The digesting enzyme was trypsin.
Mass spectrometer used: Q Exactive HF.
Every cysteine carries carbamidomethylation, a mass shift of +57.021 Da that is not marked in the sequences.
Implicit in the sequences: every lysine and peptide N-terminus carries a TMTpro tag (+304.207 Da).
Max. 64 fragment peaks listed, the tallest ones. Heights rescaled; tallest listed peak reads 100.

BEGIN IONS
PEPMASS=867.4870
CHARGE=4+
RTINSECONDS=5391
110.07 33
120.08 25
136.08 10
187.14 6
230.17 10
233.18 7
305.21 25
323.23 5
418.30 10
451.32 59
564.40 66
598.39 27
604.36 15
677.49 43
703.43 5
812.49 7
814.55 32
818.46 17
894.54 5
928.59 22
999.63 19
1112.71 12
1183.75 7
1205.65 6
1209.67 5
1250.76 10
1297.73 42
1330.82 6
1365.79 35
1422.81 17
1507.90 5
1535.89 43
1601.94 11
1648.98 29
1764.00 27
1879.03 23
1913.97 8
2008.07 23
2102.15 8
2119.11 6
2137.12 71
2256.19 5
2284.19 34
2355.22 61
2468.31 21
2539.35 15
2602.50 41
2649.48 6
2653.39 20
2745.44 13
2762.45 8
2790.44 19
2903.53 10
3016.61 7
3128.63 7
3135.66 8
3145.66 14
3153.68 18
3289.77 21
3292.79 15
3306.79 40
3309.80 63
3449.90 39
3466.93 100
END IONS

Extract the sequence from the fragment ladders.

Neutral mass 3465.919 Da (precursor m/z 867.4870, 4+).

Take water plus a proton (19.018) as the start and read the y series from the C-terminus:
y1 451.32: +432.30 = K(+304.21)
y2 564.40: +113.08 = L/I
y3 677.49: +113.09 = L/I
y4 814.55: +137.06 = H
y5 928.59: +114.04 = N
y6 999.63: +71.04 = A
y7 1112.71: +113.08 = L/I
y8 1183.75: +71.04 = A
y9 1330.82: +147.07 = F
y ion 2102.15: +771.33 = a gap, not read here
y ion 2649.48: +547.33 = maybe D + K(+304.21); order not shown
Gap from the last y ion to MH+: 817.45 = a gap, not read here

b series, N-terminal end first, starting from the mass of a proton (1.007):
b1 418.30: +417.29 = L/I with the terminal +304.21
b ion 604.36: +186.06 = maybe W, or A + D, or E + G; order not shown
b ion 703.43: +99.07 = V
b ion 818.46: +115.03 = D
b ion 1250.76: +432.30 = K(+304.21)
b ion 1365.79: +115.03 = D
b ion 1422.81: +57.02 = G
b ion 1535.89: +113.08 = L/I
b ion 1648.98: +113.09 = L/I
b ion 1764.00: +115.02 = D
b ion 1879.03: +115.03 = D
b ion 2008.07: +129.04 = E
b ion 2137.12: +129.05 = E
b ion 2284.19: +147.07 = F
b ion 2355.22: +71.03 = A
b ion 2468.31: +113.09 = L/I
b ion 2539.35: +71.04 = A
b ion 2653.39: +114.04 = N
b ion 2790.44: +137.05 = H
b ion 2903.53: +113.09 = L/I
b ion 3016.61: +113.08 = L/I
From: last b ion; to: whole peptide (MH+ - H2O); difference: 432.31 = K(+304.21)

Reading, N- to C-terminus: L{186.06}VDKDGLLDDEEFALANHLLK (unresolved stretches are given as masses). Mass does not tell L from I, so L stands for either.

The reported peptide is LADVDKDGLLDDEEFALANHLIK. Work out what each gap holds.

AD accounts for the 186.06 gap (calc. 186.064).
The whole peptide comes to 3465.918 Da, against 3465.919 measured.

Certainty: 0.99
Fragment matches:
110.07,H immonium
120.08,F immonium
305.21,tag ion
418.30,b1
451.32,y1
564.40,y2
604.36,b3
677.49,y3
703.43,b4
814.55,y4
818.46,b5
928.59,y5
999.63,y6
1112.71,y7
1183.75,y8
1250.76,b6
1330.82,y9
1365.79,b7
1422.81,b8
1507.90,a9
1535.89,b9
1648.98,b10
1764.00,b11
1879.03,b12
2008.07,b13
2102.15,y16
2119.11,b14-H2O
2137.12,b14
2256.19,a15
2284.19,b15
2355.22,b16
2468.31,b17
2539.35,b18
2649.48,y18
2653.39,b19
2762.45,a20
2790.44,b20
2903.53,b21
3016.61,b22
3466.93,parent